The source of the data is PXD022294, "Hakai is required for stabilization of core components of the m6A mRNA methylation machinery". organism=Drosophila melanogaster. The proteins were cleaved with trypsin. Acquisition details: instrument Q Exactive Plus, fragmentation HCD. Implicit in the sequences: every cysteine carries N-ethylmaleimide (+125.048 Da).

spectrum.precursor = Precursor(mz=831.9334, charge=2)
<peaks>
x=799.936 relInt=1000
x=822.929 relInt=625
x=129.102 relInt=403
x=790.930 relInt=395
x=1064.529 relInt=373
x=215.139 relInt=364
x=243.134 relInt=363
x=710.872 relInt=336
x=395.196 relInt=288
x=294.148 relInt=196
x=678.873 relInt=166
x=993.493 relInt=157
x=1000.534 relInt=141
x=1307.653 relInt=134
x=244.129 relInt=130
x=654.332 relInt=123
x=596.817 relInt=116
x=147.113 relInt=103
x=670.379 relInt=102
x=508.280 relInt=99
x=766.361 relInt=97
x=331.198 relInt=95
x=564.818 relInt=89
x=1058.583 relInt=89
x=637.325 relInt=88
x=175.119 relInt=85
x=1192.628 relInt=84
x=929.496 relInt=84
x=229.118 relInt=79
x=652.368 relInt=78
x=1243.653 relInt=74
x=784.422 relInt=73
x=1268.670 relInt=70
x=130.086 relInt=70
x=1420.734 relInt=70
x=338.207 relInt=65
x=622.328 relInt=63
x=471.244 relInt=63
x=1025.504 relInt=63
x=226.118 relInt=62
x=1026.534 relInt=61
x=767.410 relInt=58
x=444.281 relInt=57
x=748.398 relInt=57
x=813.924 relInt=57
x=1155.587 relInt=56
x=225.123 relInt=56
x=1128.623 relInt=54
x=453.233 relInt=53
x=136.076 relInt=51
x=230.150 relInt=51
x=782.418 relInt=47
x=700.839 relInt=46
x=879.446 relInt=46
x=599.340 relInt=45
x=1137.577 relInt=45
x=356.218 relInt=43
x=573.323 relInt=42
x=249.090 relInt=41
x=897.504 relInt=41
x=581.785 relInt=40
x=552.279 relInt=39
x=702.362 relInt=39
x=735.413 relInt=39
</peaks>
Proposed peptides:
* EILDKANLEEITM[Oxidation]K (0.99)
Elemental formula: C71H123N17O26S; Calculated monoisotopic mass: 1661.8546 Da; Mass error: -1.4 ppm; Intensity explained: 88%; Bond coverage: 13 of 13; Observed mass: 1661.852 Da
Assigned peaks:
ion	m/z
p-CH4SO²⁺	799.936
p-H2O²⁺	822.929
y(1)-H2O	129.102
y(9)	1064.529
a(2)	215.139
b(2)	243.134
y(12)²⁺	710.872
y(3)	395.196
y(2)	294.148
y(12)-CH4SO²⁺	678.873
y(8)	993.493
y(9)-CH4SO	1000.534
y(11)	1307.653
DK internal	244.129
y(11)²⁺	654.332
y(10)²⁺	596.817
y(1)	147.113
b(6)	670.379
y(4)	508.280
y(6)	766.361
y(3)-CH4SO	331.198
y(10)-CH4SO²⁺	564.818
y(5)	637.325
y(10)	1192.628
y(8)-CH4SO	929.496
LD internal	229.118
b(6)-H2O	652.368
y(11)-CH4SO	1243.653
b(7)	784.422
b(11)	1268.670
y(1)-NH3	130.086
y(12)	1420.734
b(3)-H2O	338.207
y(11)-CH4SO²⁺	622.328
b(4)	471.244
b(9)	1026.534
y(13)²⁺	767.410
y(4)-CH4SO	444.281
b(10)	1155.587
b(2)-H2O	225.123
y(10)-CH4SO	1128.623
b(4)-H2O	453.233
y(2)-CH4SO	230.150
y(7)	879.446
b(5)	599.340
b(10)-H2O	1137.577
b(3)	356.218
y(5)-CH4SO	573.323
TM[Oxidation] internal	249.090
b(8)	897.504
y(12)-NH3²⁺	702.362
y(13)-CH4SO²⁺	735.413